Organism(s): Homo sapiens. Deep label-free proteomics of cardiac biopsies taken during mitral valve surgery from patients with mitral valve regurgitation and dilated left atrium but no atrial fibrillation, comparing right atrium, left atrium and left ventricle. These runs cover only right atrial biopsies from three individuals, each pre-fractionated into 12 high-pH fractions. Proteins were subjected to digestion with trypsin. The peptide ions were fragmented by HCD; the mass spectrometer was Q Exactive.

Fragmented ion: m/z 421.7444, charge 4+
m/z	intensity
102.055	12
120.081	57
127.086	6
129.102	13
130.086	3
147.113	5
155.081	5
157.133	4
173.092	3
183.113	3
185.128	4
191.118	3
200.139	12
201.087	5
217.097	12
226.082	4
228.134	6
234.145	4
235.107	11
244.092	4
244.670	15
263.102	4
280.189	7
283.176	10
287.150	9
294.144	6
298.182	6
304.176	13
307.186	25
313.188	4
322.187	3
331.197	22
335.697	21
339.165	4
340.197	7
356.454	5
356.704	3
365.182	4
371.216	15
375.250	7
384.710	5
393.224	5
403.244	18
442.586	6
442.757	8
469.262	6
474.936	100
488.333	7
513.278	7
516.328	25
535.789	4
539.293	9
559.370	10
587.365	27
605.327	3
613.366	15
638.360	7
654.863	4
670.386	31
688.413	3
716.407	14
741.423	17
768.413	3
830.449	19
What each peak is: 147.113 -> y1+; 234.145 -> y2+; 331.197 -> y3+; 613.366 -> y6+; 307.186 -> y6++; 670.386 -> y7+; 335.697 -> y7++; 741.423 -> y8+; 371.216 -> y8++; 304.176 -> b2+; 403.244 -> b3+; 516.328 -> b4+; 587.365 -> b5+; 716.407 -> b6+; 830.449 -> b7+; 129.102 -> y1-H2O+; 130.086 -> y1-NH3+; 313.188 -> y3-H2O+; 298.182 -> y6-H2O++; 287.150 -> b2-NH3+; 375.250 -> a3+; 488.333 -> a4+; 559.370 -> a5+; 688.413 -> a6+; 127.086 -> internal GP-CO; 155.081 -> internal GP; 157.133 -> internal LA-CO; 173.092 -> internal AE-CO; 185.128 -> internal LA; 200.139 -> internal NL-CO; 201.087 -> internal AE; 226.082 -> internal EN-H2O; 228.134 -> internal NL; 244.092 -> internal EN; 283.176 -> internal PGK; 340.197 -> internal GPGK; 102.055 -> E immonium; 120.081 -> F immonium
Interpretation: FRVLAENLAGPGKPSK 99%
Elemental formula: C76H126N22O21; Error: +1.0 ppm; Explained intensity: 66%; Cleavages seen: 12 of 15; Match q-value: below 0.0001; From protein: Titin (TTN, Q8WZ42); Protein positions: 14882-14897; Protein's organism: Homo sapiens; Precursor neutral mass: 1682.948 Da